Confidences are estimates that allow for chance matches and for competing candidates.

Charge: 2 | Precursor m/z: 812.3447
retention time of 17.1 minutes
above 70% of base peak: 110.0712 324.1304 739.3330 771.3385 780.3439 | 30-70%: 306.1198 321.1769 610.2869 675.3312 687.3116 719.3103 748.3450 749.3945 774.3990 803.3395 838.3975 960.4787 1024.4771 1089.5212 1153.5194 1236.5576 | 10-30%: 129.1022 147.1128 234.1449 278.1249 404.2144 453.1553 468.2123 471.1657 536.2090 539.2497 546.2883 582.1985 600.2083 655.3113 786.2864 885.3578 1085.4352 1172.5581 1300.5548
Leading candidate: EGHM[Oxidation]EWVEAAM[Oxidation]SSK
Estimated confidence: firm, 99%
Formula: C67H102N18O25S2 | Precursor error: +2.7 ppm | Backbone bonds with an ion: 12 of 13 | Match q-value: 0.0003 | Taxon: Mus musculus | Observed mass: 1622.675 Da | Residues the ladder does not order: E1-G2
Explained peaks:
147.1128  y(1)
234.1449  y(2)
321.1769  y(3)
468.2123  y(4)
539.2497  y(5)
610.2869  y(6)
739.3330  y(7)
838.3975  y(8)
1024.4771  y(9)
1153.5194  y(10)
1300.5548  y(11)
719.3103  y(12)++
324.1304  b(3)
471.1657  b(4)
600.2083  b(5)
786.2864  b(6)
885.3578  b(7)
1085.4352  b(9)
129.1022  y(1)-H2O
404.2144  y(4)-CH4SO
546.2883  y(6)-CH4SO
675.3312  y(7)-CH4SO
774.3990  y(8)-CH4SO
960.4787  y(9)-CH4SO
1089.5212  y(10)-CH4SO
1236.5576  y(11)-CH4SO
687.3116  y(12)-CH4SO++
306.1198  b(3)-H2O
453.1553  b(4)-H2O
536.2090  b(5)-CH4SO
582.1985  b(5)-H2O
780.3439  precursor-CH4SO++
803.3395  precursor-H2O++
110.0712  immonium H

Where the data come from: Organism of origin: Mus musculus. Recorded for this sample: material: blood plasma. The enzyme used for digestion was trypsin. MS/MS fragmentation: HCD.